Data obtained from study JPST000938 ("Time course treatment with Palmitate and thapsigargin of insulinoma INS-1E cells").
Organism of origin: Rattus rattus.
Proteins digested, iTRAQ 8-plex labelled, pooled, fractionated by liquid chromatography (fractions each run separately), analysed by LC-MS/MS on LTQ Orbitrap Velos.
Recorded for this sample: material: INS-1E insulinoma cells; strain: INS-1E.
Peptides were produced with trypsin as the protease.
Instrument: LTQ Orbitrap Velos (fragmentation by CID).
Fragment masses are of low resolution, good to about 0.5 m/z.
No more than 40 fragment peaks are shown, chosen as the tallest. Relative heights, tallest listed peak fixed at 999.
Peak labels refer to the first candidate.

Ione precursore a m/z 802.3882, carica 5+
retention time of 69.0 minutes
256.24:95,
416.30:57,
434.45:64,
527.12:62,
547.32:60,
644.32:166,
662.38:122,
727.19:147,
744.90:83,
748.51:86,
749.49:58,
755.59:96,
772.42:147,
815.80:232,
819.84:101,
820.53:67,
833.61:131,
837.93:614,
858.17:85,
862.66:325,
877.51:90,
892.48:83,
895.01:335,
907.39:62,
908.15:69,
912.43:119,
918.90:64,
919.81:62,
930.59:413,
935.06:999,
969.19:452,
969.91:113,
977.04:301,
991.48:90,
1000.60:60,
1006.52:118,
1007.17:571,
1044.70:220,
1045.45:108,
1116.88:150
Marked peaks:
y6+: 662.38
y9+ +SGA: 877.51
y10+ +N: 991.48
y17++: 907.39
b1+ +[+304.2054]-E: 434.45
b2+ +I: 547.32
b22+++: 892.48
b23+++ +D: 930.59
b26+++ +DIN: 1044.70
y3-H2O+: 256.24
y4-H2O+: 416.30
y6-H2O+: 644.32
y8-H2O+: 772.42
b7-NH3+: 1000.60
y27+++ or b24+++: 969.19
Peptide matches:
1) [+304.2054]-EILGTAQSVGC[+57.0215]NVDGRHPHDIIDDINSGAVEC[+57.0215]PAS - 0.90
Mods: an iTRAQ 8-plex tag on the N-terminus, carbamidomethylation on C11 and carbamidomethylation on C32 | Chemical formula: C159[13C]7H267N50[15N]O60S2 | Precursor error: -0.2 ppm | Bond coverage: 8 of 34 | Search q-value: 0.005 | Observed mass: 4006.905 Da